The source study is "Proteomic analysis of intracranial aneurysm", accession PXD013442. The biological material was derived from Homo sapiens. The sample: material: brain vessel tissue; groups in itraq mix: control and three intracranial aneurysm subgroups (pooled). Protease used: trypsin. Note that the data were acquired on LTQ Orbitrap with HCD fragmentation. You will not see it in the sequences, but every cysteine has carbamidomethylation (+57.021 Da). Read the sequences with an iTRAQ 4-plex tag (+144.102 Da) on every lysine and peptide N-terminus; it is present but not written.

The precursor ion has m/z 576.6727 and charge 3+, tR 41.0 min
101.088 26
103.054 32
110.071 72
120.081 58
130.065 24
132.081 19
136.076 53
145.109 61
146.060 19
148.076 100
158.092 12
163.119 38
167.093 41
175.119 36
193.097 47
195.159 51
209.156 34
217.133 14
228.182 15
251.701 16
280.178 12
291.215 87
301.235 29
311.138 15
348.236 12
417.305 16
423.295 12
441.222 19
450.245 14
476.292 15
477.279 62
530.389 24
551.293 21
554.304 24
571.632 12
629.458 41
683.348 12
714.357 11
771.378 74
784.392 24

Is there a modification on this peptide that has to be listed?
The answer is no.

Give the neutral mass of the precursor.
Multiplying (m/z − 1.00728) by 3 gives a neutral mass of 1726.996 Da.

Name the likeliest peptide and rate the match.
KLVPFATELHER
How sure: 0.99

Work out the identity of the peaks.
Imm-H 110.071
Imm-F 120.081
cleaved tag 145.109
y1-NH3 158.092
y1 175.119
b1^2+ 209.156
b1 417.305
y3 441.222
b2 530.389
y4 554.304
b3 629.458
y5 683.348
y6 784.392

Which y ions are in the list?
y1, y3, y4, y5 and y6.

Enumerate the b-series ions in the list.
b1, b2 and b3.

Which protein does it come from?
Apolipoprotein A-IV (APOA4, P06727), residues 79 to 90.

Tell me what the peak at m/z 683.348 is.
That's y5 at m/z 683.348, in other words the last 5 residues (ELHER), charge 1+.